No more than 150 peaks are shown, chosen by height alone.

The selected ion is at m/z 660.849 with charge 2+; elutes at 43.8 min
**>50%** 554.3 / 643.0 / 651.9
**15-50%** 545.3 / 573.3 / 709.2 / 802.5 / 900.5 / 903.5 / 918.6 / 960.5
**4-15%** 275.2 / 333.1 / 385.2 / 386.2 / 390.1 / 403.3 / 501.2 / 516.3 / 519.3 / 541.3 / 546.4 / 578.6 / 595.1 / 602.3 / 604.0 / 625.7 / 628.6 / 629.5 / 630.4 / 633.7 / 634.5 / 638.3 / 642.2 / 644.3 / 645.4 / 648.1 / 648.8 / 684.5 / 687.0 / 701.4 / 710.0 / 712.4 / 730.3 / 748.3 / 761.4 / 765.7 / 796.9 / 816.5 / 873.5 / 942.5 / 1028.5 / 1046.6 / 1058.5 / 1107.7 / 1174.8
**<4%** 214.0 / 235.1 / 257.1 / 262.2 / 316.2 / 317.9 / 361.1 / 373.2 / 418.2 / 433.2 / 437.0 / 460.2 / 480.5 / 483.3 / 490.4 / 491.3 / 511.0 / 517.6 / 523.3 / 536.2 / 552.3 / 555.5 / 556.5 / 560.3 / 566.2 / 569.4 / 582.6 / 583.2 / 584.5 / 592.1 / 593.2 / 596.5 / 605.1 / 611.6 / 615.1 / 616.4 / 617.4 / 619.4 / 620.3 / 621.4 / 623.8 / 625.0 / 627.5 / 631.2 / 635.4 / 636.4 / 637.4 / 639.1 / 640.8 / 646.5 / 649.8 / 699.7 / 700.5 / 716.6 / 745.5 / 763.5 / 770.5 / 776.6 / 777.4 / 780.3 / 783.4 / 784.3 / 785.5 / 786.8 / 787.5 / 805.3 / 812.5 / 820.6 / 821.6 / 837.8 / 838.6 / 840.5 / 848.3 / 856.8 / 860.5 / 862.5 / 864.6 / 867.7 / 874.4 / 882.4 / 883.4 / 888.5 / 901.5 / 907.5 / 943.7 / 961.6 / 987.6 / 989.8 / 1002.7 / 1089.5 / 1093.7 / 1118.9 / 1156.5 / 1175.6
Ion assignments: 275.2 is y2 +QK | 403.3 is y3 +Q | 516.3 is y4 +L | 573.3 is y5 +G | 701.4 is y6 +Q | 802.5 is y7 +T | 903.5 is y8 +T | 960.5 is y9 +G | 1107.7 is y10 +F | 554.3 is y10 2+ | 418.2 is b5 | 519.3 is b6 +T | 620.3 is b7 +T | 748.3 is b8 +Q | 805.3 is b9 +G | 918.6 is b10 +L | 1046.6 is b11 +Q | 385.2 is y3-H2O | 785.5 is y7-NH3 | 942.5 is y9-H2O | 545.3 is y10-H2O 2+ | 501.2 is b6-H2O | 602.3 is b7-H2O | 730.3 is b8-H2O | 787.5 is b9-H2O | 900.5 is b10-H2O | 333.1 is a4 | 651.9 is parent-H2O 2+ | 943.7 is y9-H2O M+1 | 961.6 is y9 M+1
Suggested sequence: GGVFGTTQGLQQK [almost certain]
Modified residues: none; Theoretical neutral mass: 1319.6834 Da; Share of listed intensity explained: 50%; Bonds covered: 9 of 12; Protein match: Pyruvate dehydrogenase E1 component subunit beta (NWMN_1422, A0A0H3KGN6); Organism: Staphylococcus aureus; Neutral mass: 1319.683 Da

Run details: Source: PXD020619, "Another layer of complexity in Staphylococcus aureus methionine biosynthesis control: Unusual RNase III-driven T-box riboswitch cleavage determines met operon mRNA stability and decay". The sample was taken from Staphylococcus aureus subsp. aureus str. Newman. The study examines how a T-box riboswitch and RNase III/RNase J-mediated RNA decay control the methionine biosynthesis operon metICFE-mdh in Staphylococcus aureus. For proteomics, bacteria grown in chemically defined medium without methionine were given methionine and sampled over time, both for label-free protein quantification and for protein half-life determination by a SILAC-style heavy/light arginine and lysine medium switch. Recorded for this sample: strain: Newman; material: cells; medium: chemically defined medium without methionine; treatment: methionine addition after methionine deprivation; dose: 10 mM methionine; time: 60 min after methionine addition; method: Orbitrap Elite, label-free. The sample was digested using trypsin. Precursors were fragmented using CID. Fragments were measured at unit resolution, so match them within 0.5 m/z.